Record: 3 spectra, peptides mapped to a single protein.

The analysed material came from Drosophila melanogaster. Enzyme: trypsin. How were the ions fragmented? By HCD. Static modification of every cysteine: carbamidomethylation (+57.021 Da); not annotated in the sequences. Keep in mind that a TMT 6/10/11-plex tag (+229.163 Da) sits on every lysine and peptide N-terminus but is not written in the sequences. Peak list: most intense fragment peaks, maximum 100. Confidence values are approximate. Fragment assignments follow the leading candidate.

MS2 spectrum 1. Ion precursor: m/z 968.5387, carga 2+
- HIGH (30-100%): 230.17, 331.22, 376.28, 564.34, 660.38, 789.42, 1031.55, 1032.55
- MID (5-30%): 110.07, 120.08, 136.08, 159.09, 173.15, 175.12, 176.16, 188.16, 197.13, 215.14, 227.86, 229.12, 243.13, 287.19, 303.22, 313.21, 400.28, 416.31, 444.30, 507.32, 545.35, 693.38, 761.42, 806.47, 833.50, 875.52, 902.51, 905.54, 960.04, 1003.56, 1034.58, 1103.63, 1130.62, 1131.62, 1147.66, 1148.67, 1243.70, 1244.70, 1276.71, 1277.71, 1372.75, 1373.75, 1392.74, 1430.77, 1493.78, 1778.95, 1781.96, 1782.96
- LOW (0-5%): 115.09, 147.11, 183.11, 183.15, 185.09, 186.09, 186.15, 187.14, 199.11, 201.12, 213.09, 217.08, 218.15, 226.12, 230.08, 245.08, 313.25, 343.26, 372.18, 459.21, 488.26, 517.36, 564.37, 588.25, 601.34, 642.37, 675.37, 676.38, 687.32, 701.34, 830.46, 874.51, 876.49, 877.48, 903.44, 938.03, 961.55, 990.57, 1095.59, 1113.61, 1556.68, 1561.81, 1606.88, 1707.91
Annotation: y1 +K (376.28), y2 +M (507.32), y3 +G (564.34), y4 +E (693.38), y5 +I (806.47), y6 +V (905.54), y7 +E (1034.58), y8 +L (1147.66), y9 +E (1276.71), b1 +T (331.22), b2 +L (444.30), b3 +T (545.35), b4 +D (660.38), b5 +E (789.42), b6 +L (902.51), b7 +E (1031.55), b8 +V (1130.62), b9 +I (1243.70), b10 +E (1372.75), y4-H2O (675.37), b4-H2O (642.37), a1 (303.22), a2 (416.31), a3 (517.36), a5 (761.42), a6 (874.51), a7 (1003.56), precursor-NH3²⁺ (960.04), int(LT-CO) (187.14), int(LT-H2O) (197.13), int(EV-CO) (201.12), int(LT) (215.14), int(TD) (217.08), int(EV) (229.12), int(EL) (243.13), int(DE) (245.08), int(ELE) (372.18), int(LTDE) (459.21), cleaved tag (230.17), a6 isotope (875.52), b7 isotope (1032.55), b8 isotope (1131.62), b9 isotope (1244.70), b10 isotope (1373.75)
Best match: TLTDELEVIEGMK
Probability correct: 99%

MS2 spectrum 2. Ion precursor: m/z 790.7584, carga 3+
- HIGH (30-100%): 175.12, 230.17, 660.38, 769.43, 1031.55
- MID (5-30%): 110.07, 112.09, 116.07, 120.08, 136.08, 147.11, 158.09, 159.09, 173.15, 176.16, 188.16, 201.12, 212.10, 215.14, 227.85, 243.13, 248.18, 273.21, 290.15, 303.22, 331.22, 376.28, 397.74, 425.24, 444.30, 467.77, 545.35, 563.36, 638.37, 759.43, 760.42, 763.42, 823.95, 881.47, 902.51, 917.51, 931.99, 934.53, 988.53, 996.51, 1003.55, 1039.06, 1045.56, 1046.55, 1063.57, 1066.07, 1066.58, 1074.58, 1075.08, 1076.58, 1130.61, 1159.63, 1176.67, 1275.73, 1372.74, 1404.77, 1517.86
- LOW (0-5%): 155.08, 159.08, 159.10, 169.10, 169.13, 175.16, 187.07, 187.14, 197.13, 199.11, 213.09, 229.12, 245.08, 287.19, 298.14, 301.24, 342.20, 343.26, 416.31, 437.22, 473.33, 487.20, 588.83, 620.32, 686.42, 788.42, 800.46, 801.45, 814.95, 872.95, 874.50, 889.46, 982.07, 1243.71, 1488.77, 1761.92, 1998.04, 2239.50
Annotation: y1 +R (175.12), y2 +D (290.15), y3 +F (437.22), y4²⁺ +K (397.74), b1 +T (331.22), b2 +L (444.30), b3 +T (545.35), b4 +D (660.38), b6 +EL (902.51), b7 +E (1031.55), b8 +V (1130.61), b9 +I (1243.71), b10 +E (1372.74), y1-NH3 (158.09), y6-CH4SO (934.53), y7-CH4SO (1063.57), y8-CH4SO (1176.67), y9-CH4SO (1275.73), y10-CH4SO (1404.77), y11-CH4SO (1517.86), y13-CH4SO (1761.92), a1 (303.22), a2 (416.31), a7 (1003.55), precursor-CH4SO³⁺ (769.43), int(LEV) (342.20), int(DELE) (487.20), immonium R-NH3 (112.09), immonium F (120.08), cleaved tag (230.17)
Best match: TLTDELEVIEGM(+15.99)KFDR
Probability correct: 99%

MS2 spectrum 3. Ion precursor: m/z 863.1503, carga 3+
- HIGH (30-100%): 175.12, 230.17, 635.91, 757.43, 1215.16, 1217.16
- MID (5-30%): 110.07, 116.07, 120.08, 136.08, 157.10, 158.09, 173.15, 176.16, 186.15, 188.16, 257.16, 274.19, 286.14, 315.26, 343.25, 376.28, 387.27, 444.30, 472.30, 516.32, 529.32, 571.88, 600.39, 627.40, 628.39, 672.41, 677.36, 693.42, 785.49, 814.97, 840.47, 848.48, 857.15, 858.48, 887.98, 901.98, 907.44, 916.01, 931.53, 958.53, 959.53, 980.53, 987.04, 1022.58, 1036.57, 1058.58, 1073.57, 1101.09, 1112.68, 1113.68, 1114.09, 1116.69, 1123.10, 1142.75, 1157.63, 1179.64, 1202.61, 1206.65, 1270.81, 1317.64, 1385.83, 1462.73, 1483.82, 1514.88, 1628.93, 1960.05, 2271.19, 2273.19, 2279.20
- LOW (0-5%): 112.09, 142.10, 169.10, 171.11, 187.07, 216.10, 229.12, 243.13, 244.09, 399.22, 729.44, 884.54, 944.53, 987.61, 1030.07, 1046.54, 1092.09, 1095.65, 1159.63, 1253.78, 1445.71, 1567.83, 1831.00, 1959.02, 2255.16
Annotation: y1 +R (175.12), y2 +V (274.19), y3 +I (387.27), y4 +E (516.32), y6 +GV (672.41), y7 +L (785.49), y8 +K (1142.75), y8²⁺ (571.88), y9 +Q (1270.81), y9²⁺ (635.91), y10 +D (1385.83), y10²⁺ (693.42), y11 +E (1514.88), y12 +N (1628.93), y12²⁺ (814.97), y14 +TT (1831.00), y14²⁺ (916.01), y15 +E (1960.05), y15²⁺ (980.53), y16²⁺ +V (1030.07), y17²⁺ +G (1058.58), y18²⁺ +E (1123.10), b1 +L (343.25), b2 +E (472.30), b3 +G (529.32), b4 +V (628.39), b5 +E (757.43), b6 +T (858.48), b7 +T (959.53), b8 +N (1073.57), b9 +E (1202.61), b10 +D (1317.64), b11 +Q (1445.71), b12²⁺ +K (901.98), b13²⁺ +L (958.53), b14²⁺ +G (987.04), b15²⁺ +V (1036.57), b16²⁺ +E (1101.09), b17²⁺ +I (1157.63), y1-NH3 (158.09), y2-NH3 (257.16), y9-NH3 (1253.78), y9-NH3²⁺ (627.40), y18-H2O²⁺ (1114.09), b6-H2O (840.47), b16-H2O²⁺ (1092.09), a1 (315.26), a2 (444.30), a4 (600.39), a5 (729.44), a7 (931.53), precursor-H2O³⁺ (857.15), int(GV) (157.10), int(LG) (171.11), int(EG) (187.07), int(TN) (216.10), int(VE) (229.12), int(EI) (243.13), int(NE) (244.09), int(EGV) (286.14), int(LGVE) (399.22), immonium R-NH3 (112.09), cleaved tag (230.17)
Best match: LEGVETTNEDQKLGVEIVR
Probability correct: 99%

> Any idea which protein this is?
Heat shock protein 60A (Hsp60A, O02649).

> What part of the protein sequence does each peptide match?
TLTDELEVIEGMK (202-214), TLTDELEVIEGMKFDR (202-217), LEGVETTNEDQKLGVEIVR (447-465).

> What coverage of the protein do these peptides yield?
covered=35; length=573 residues; coverage=6%